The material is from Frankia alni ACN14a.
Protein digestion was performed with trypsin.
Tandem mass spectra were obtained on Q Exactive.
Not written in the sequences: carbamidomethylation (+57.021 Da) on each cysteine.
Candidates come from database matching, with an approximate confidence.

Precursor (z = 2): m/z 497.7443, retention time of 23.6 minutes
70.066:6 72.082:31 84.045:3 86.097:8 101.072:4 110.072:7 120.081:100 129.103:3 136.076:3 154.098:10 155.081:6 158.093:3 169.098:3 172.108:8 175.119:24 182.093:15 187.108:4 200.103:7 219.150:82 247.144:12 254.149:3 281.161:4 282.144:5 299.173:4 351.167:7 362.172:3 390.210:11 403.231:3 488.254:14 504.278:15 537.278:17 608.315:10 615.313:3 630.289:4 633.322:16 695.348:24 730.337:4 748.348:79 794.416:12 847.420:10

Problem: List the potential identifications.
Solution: FVDETVER
How sure: 99%

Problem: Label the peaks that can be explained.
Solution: 175.119 is y1 | 403.231 is y3 | 504.278 is y4 | 633.322 is y5 | 748.348 is y6 | 847.420 is y7 | 247.144 is b2 | 362.172 is b3 | 158.093 is y1-NH3 | 615.313 is y5-H2O | 730.337 is y6-H2O | 219.150 is a2 | 72.082 is immonium V | 84.045 is immonium E-H2O | 120.081 is immonium F
Apparently also in the isolation window: QAVSAFGSAR (2+, m/z 497.26): 200.103 is b2 | 299.173 is b3 | 390.210 is y4 | 537.278 is y5 | 608.315 is y6 | 695.348 is y7 | 794.416 is y8